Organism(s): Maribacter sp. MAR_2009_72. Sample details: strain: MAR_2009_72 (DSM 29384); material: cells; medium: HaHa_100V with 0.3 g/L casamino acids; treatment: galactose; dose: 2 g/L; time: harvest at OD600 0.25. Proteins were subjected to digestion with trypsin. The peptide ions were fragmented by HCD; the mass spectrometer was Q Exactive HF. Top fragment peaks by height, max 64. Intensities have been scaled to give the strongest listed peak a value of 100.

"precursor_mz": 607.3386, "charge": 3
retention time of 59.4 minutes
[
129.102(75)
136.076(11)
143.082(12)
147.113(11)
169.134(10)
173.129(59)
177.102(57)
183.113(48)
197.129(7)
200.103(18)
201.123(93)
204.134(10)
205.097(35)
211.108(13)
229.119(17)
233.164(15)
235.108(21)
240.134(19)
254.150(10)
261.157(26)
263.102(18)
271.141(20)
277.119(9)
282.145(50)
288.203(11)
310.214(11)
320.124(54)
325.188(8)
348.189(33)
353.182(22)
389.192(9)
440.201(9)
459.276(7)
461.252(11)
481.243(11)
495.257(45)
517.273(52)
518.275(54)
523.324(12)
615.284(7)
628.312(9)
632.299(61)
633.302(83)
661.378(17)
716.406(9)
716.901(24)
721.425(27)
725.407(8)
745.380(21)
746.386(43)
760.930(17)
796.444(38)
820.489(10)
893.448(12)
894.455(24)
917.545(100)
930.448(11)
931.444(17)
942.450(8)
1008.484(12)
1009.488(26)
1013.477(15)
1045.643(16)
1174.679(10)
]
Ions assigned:
147.113	y1 +K
204.134	y2 +G
261.157	y3 +G
348.189	y4 +S
495.257	y5 +F
721.425	y7 +LL
820.489	y8 +V
917.545	y9 +P
459.276	y9²⁺
1045.643	y10 +K
523.324	y10²⁺
1174.679	y11 +E
661.378	y12²⁺ +F
725.407	y13²⁺ +Q
760.930	y14²⁺ +A
796.444	y15²⁺ +A
229.119	b2 +EV
129.102	y1-H2O
716.406	y13-H2O²⁺
716.901	y13-NH3²⁺
211.108	b2-H2O
282.145	b3-H2O
353.182	b4-H2O
481.243	b5-H2O
628.312	b6-H2O
201.123	a2
271.141	internal AAQ
310.214	internal PVL
Peptide: EVAAQFEKPVLLFSGGK
Estimated probability: 0.99
Mods: none
Molecular formula: C85H134N20O24
Monoisotopic mass: 1818.9880 Da
Precursor mass error: +3.3 ppm
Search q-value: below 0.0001
Measured neutral mass: 1818.994 Da
Order not fixed by the main ion series: E1-V2